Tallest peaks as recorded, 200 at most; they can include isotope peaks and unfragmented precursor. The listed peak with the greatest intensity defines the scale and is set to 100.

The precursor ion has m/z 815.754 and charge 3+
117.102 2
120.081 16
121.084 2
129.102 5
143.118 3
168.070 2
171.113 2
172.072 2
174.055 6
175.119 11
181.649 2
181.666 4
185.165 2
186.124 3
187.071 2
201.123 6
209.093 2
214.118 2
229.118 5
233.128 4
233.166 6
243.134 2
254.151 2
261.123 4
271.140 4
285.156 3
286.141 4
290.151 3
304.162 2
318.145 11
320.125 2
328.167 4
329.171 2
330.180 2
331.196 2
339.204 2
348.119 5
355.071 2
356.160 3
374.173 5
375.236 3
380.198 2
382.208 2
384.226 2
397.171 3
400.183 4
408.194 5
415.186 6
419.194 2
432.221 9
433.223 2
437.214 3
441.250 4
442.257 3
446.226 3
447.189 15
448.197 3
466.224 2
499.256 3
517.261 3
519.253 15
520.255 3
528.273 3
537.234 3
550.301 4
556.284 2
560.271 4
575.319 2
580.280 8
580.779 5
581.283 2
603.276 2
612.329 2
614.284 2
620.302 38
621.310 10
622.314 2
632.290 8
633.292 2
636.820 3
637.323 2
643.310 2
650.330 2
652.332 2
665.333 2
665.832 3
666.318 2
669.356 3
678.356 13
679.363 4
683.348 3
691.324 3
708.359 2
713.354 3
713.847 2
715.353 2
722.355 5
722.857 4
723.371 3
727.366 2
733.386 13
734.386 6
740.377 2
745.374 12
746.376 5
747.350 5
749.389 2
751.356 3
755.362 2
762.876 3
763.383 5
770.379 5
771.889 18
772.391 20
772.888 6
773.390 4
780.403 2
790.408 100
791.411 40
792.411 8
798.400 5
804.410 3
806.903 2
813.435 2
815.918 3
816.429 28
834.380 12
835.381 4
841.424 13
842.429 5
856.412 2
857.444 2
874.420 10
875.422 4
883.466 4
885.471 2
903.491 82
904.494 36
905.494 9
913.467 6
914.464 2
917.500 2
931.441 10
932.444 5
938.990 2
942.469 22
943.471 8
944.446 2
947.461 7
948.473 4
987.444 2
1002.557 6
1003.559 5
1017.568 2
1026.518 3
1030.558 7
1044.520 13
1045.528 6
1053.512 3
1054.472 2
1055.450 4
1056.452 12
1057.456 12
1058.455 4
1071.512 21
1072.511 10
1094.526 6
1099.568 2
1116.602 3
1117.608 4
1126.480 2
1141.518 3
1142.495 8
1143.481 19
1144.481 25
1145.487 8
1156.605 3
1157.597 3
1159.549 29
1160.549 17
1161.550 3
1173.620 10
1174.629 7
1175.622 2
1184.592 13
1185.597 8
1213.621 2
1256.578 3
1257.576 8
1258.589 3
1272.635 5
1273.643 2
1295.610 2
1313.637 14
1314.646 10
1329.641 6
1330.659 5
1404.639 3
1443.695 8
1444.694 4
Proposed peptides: {"KTTDADIEGLDLGNVLGITSGAER": "99%"}
Modifications: none
Molecular formula: C102H173N29O40
Bond coverage: 20 of 23
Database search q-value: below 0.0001
From protein: Putative fatty-acid--CoA ligase FadD21 (fadD21, P9WQ49)
Location: 278-301
Species: Mycobacterium tuberculosis
Observed mass: 2444.240 Da
Matched peaks: 143.118: int GL-CO, 171.113: int GL, 172.072: int GN, 175.119: y1, 186.124: int NV-CO, 187.071: int DA, 201.123: int DI-CO, 214.118: int NV, 229.118: int DI, 243.134: int IE, 271.140: int GNV, 285.156: int LGN, 286.141: int GLD, 304.162: y2, 331.196: b3, 384.226: int LGNV, 400.183: int DLGN, 415.186: int DADI, 432.221: y4, 433.223: y4 13C, 446.226: b4, 466.224: b9 2+, 499.256: b5-H2O, 517.261: b5, 519.253: y5, 520.255: y5 13C, 580.280: b11 2+, 580.779: b11 2+ 13C, 581.283: b11 2+ 13C2, 603.276: y6-NH3, 614.284: b6-H2O, 620.302: y6, 621.310: y6 13C, 622.314: y6 13C2, 632.290: b6, 633.292: b6 13C, 636.820: b12 2+, 637.323: b12 2+ 13C, 665.333: b13 2+, 665.832: b13 2+ 13C, 713.354: b14-H2O 2+, 713.847: b14-NH3 2+, 722.355: b14 2+, 722.857: b14 2+ 13C, 727.366: b7-H2O, 733.386: y7, 734.386: y7 13C, 745.374: b7, 746.376: b7 13C, 762.876: b15-H2O 2+, 763.383: b15-NH3 2+, 771.889: b15 2+, 772.391: y8-H2O, 773.390: y8-H2O 13C, 790.408: y8, 791.411: y8 13C, 792.411: y8 13C2, 856.412: b8-H2O, 874.420: b8, 875.422: b8 13C, 885.471: y9-H2O, 903.491: y9, 904.494: y9 13C, 905.494: y9 13C2, 931.441: b9, 932.444: b9 13C, 1002.557: y10, 1003.559: y10 13C, 1026.518: b10-H2O, 1044.520: b10, 1045.528: b10 13C, 1099.568: y11-NH3, 1116.602: y11, 1156.605: y12-NH3, 1159.549: b11, 1160.549: b11 13C, 1161.550: b11 13C2, 1173.620: y12, 1174.629: y12 13C, 1272.635: b12, 1273.643: b12 13C, 1443.695: b14, 1444.694: b14 13C

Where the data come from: Derived from Mycobacterium tuberculosis H37Rv. Proteins were cut into peptides with trypsin. The experiment used Orbitrap Eclipse as its mass spectrometer.